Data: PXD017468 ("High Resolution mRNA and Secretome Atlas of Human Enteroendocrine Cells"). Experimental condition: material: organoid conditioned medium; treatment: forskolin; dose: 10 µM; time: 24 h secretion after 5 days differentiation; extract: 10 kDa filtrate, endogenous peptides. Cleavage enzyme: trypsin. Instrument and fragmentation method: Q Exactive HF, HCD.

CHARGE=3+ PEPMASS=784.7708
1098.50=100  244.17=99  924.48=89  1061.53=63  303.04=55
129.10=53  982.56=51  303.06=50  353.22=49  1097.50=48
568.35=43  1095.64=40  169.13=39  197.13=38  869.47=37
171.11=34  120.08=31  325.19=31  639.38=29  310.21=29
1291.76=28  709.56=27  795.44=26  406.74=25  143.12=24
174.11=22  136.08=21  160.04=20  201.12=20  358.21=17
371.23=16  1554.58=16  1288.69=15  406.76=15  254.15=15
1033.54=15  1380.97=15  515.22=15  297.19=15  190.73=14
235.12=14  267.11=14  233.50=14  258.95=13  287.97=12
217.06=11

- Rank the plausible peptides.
    ELRVAPEEHPVLLTEAPLNPK | 99%

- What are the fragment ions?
  244.17: y2
358.21: y3
568.35: y5
639.38: y6
869.47: y8
982.56: y9
1095.64: y10
1291.76: y12
795.44: b7
924.48: b8
1061.53: b9
129.10: y1-18
325.19: b6-17^2
1033.54: a9
310.21: internal PVL

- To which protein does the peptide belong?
  Actin, cytoplasmic 2 (ACTG1, P63261), residues 93 to 113 (not unique: other genes encoding it, 1).

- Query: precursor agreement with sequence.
  The m/z calculates to 784.7689, so the error is +2.4 ppm.

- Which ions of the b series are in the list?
  b7, b8 and b9.